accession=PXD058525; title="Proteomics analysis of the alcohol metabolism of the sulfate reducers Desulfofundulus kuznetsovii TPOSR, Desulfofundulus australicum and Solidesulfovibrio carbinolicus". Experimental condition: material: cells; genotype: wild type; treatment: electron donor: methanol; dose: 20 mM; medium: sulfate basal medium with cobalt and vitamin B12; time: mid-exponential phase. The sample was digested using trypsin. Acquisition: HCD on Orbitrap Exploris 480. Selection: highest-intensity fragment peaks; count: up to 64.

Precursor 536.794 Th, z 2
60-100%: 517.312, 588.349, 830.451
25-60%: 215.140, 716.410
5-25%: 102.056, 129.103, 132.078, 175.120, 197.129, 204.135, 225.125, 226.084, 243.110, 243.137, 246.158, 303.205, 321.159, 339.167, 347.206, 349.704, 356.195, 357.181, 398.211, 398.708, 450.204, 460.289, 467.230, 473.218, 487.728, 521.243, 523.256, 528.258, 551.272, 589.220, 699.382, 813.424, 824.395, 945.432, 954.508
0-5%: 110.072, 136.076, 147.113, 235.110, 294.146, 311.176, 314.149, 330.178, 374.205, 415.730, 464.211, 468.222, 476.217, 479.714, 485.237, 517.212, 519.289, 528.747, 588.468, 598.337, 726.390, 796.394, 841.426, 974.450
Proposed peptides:
1. ELNQAGLTAR (very strong, 99%)
Modifications: none
Molecular formula: C44H77N15O16
Calculated monoisotopic mass: 1071.5673 Da
Matched intensity: 67%
Protein: Aspartyl/glutamyl-tRNA(Asn/Gln) amidotransferase subunit B (gatB, A0A4P6HP37)
Order not fixed by the main ion series: E1-L2
Annotation:
517.312	y5
588.349	y6
830.451	y8
215.140	a2
716.410	y7
347.206	y3
339.167	b3-18
175.120	y1
699.382	y7-17
243.110	internal NQ
460.289	y4
356.195	internal LNQ
225.125	b2-18
467.230	b4-18
243.137	b2
813.424	y8-17
246.158	y2
349.704	y7-18(2+)
102.056	a1
357.181	b3
726.390	b7
314.149	internal NQA
415.730	y8(2+)
485.237	b4
330.178	y3-17